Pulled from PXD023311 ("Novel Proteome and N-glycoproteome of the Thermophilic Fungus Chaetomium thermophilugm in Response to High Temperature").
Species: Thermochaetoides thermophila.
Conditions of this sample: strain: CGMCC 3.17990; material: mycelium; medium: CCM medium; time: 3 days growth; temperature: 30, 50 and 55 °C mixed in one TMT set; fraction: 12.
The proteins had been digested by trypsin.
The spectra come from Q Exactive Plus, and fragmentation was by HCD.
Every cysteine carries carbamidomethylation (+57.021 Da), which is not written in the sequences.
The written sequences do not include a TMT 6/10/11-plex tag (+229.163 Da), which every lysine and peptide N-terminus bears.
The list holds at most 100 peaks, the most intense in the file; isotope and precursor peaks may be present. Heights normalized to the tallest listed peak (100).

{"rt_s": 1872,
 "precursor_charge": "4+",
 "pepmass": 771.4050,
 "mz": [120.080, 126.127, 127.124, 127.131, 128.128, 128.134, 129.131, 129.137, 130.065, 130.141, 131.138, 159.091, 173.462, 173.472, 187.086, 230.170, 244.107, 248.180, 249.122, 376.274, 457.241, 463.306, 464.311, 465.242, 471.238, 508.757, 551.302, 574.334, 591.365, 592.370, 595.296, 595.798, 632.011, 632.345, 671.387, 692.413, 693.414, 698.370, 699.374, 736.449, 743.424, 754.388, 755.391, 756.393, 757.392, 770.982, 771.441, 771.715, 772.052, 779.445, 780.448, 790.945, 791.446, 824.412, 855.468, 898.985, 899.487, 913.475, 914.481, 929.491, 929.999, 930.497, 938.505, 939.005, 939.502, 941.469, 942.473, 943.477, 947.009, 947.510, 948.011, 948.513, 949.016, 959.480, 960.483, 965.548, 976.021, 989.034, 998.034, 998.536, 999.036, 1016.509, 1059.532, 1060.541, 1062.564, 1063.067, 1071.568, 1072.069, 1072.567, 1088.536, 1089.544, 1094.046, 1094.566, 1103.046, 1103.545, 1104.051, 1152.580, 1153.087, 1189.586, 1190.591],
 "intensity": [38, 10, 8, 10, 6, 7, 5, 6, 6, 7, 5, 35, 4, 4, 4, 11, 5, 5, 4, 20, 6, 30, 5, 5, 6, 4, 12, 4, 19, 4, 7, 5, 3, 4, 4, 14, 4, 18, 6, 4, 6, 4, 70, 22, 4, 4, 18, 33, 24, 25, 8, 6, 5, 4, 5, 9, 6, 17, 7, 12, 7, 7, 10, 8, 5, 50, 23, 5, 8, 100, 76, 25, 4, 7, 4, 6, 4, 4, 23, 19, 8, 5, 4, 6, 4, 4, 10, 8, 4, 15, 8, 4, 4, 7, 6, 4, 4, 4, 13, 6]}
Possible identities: {"SSFFGWFTPSEKEESVSTQSK": 0.99}
Precursor mass error: +0.2 ppm
Share of listed intensity explained: 82%
Source protein: Mitochondrial import inner membrane translocase subunit TIM50 (CTHT_0074700, G0SI68)
Protein positions: 503-523
Protein's organism: Chaetomium thermophilum
Measured neutral mass: 3081.591 Da
Stretches of unproven order: S1-F3, K12-E14
What each peak is: 120.08 (immonium F) | 126.13 (tag reporter) | 127.12 (tag reporter) | 127.13 (tag reporter) | 128.13 (tag reporter) | 128.13 (tag reporter) | 129.13 (tag reporter) | 129.14 (tag reporter) | 130.14 (tag reporter) | 131.14 (tag reporter) | 159.09 (immonium W) | 230.17 (tag ion) | 244.11 (int(GW)) | 249.12 (int(FT)) | 376.27 (y_1) | 463.31 (y_2) | 464.31 (y_2 isotope) | 551.30 (b_3) | 574.33 (y_3-NH3) | 591.37 (y_3) | 592.37 (y_3 isotope) | 632.01 (y_13+++) | 632.35 (y_13+++ isotope) | 671.39 (int(PSEK)) | 692.41 (y_4) | 693.41 (y_4 isotope) | 698.37 (b_4) | 699.37 (b_4 isotope) | 755.39 (b_5) | 756.39 (b_5 isotope) | 757.39 (b_5 2nd isotope) | 779.45 (y_5) | 780.45 (y_5 isotope) | 790.95 (y_10++) | 791.45 (y_10++ isotope) | 855.47 (y_11++) | 898.99 (y_12++) | 899.49 (y_12++ isotope) | 913.48 (a_6) | 914.48 (a_6 isotope) | 938.51 (y_13-H2O++) | 939.01 (y_13-H2O++ isotope) | 939.50 (y_13-H2O++ 2nd isotope) | 941.47 (b_6) | 942.47 (b_6 isotope) | 943.48 (b_6 2nd isotope) | 947.51 (y_13++) | 948.01 (y_13++ isotope) | 948.51 (y_13++ 2nd isotope) | 949.02 (y_13++ 3rd isotope) | 965.55 (y_7) | 989.03 (y_14-H2O++) | 998.03 (y_14++) | 998.54 (y_14++ isotope) | 999.04 (y_14++ 2nd isotope) | 1059.53 (b_14++) | 1060.54 (a_7) | 1062.56 (y_15-H2O++) | 1063.07 (y_15-H2O++ isotope) | 1071.57 (y_15++) | 1072.07 (y_15++ isotope) | 1072.57 (y_15++ 2nd isotope) | 1088.54 (b_7) | 1089.54 (b_7 isotope) | 1094.05 (b_15-H2O++) | 1103.05 (b_15++) | 1103.55 (b_15++ isotope) | 1104.05 (b_15++ 2nd isotope) | 1152.58 (b_16++) | 1153.09 (b_16++ isotope) | 1189.59 (b_8) | 1190.59 (b_8 isotope)